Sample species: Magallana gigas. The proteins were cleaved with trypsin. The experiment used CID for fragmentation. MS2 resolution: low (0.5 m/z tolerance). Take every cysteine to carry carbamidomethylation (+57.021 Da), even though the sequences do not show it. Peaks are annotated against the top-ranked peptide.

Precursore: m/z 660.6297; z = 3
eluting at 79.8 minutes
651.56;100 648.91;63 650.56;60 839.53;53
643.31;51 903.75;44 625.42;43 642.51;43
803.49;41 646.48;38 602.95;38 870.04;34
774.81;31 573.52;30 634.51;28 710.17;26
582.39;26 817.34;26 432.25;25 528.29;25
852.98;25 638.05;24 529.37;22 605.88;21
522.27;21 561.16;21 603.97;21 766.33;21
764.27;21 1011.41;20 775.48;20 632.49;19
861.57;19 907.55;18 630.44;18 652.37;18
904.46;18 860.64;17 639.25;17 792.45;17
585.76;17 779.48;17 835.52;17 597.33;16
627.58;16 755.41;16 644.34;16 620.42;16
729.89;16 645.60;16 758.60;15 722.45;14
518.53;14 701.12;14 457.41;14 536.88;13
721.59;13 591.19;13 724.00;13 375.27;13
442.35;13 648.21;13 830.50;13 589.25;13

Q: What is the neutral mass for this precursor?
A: 1978.867 Da. Working: subtract the proton mass 1.00728 from the m/z, then multiply by 3.

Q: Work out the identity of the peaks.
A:
650.56 y5
839.53 y13²⁺
903.75 b14²⁺ or y14²⁺
803.49 b12²⁺
646.48 y10²⁺
774.81 y12²⁺
582.39 y9²⁺
817.34 b6
432.25 b3
852.98 b13²⁺
522.27 y4
561.16 b4
907.55 y7
779.48 y6
729.89 b11²⁺
518.53 y8²⁺
375.27 y3

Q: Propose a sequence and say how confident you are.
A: [+42.0106]-MEEEQQQQQEQFVTR
Certainty: 99%

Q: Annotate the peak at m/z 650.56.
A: That peak, m/z 650.56, is y5: the last 5 residues (QFVTR), charge 1+.

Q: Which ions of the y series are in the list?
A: y3, y4, y5, y6, y7, y8, y9, y10, y12 and y13.

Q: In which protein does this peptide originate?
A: Adipophilin (CGI_10003372, K1PJC1), residues 27 to 41 (not unique: other genes encoding it, 4).